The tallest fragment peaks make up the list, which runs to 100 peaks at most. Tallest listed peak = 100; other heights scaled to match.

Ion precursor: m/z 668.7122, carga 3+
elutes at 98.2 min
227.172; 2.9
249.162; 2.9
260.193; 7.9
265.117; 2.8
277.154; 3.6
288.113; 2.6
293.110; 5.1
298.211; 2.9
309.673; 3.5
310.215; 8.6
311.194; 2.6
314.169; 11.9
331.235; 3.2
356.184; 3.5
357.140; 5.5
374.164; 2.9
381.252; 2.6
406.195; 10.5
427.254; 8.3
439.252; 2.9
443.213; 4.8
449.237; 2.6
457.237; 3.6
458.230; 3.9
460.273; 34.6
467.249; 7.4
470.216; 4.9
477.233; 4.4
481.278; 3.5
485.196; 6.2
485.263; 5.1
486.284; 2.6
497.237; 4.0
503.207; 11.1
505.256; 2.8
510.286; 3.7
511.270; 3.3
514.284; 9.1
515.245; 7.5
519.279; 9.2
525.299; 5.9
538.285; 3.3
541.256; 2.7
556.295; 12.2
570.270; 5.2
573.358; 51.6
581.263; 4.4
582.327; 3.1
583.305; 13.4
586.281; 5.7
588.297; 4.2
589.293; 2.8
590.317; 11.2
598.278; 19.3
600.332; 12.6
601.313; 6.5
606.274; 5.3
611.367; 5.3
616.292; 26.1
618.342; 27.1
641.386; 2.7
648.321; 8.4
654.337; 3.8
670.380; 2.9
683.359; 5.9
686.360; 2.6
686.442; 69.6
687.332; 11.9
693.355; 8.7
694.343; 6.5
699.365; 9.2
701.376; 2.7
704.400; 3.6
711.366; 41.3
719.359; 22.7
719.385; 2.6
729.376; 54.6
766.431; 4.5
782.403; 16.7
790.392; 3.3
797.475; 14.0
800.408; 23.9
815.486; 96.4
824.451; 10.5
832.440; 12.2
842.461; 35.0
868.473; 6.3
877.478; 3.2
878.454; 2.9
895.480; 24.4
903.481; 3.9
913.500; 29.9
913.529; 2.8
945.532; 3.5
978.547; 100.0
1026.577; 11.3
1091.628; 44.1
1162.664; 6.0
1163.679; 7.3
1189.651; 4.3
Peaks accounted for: [(260.193, "y_2 +IK"), (331.235, "y_3 +A"), (460.273, "y_4 +E"), (573.358, "y_5 +L"), (686.442, "y_6 +I"), (815.486, "y_7 +E"), (978.547, "y_8 +Y"), (1091.628, "y_9 +L"), (1162.664, "y_10 +A"), (227.172, "b_2 +IL"), (514.284, "b_5 +TEG"), (601.313, "b_6 +S"), (729.376, "b_7 +Q"), (842.461, "b_8 +L"), (913.500, "b_9 +A"), (1026.577, "b_10 +L"), (1189.651, "b_11 +Y"), (797.475, "y_7-H2O"), (310.215, "b_3-H2O"), (439.252, "b_4-H2O"), (583.305, "b_6-H2O"), (711.366, "b_7-H2O"), (824.451, "b_8-H2O"), (895.480, "b_9-H2O"), (701.376, "a_7"), (265.117, "internal-YE-CO"), (277.154, "internal-LY"), (293.110, "internal-YE"), (298.211, "internal-LAL"), (314.169, "internal-LEA"), (406.195, "internal-LYE"), (427.254, "internal-ILEA"), (477.233, "internal-ALYE"), (519.279, "internal-LYEI")]
Peptide candidates:
1. ILTEGSQLALYEILEAIK 0.99
PTMs: none
Molecular formula: C92H154N20O29
Explained intensity: 63%
Backbone bonds with an ion: 13 of 17
Measured neutral mass: 2003.115 Da
Residues the ladder does not order: T3-G5, I17-K18

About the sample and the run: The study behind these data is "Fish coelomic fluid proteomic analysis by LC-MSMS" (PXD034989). The protein sample was treated with trypsin for digestion. The mass spectrometer was timsTOF Pro.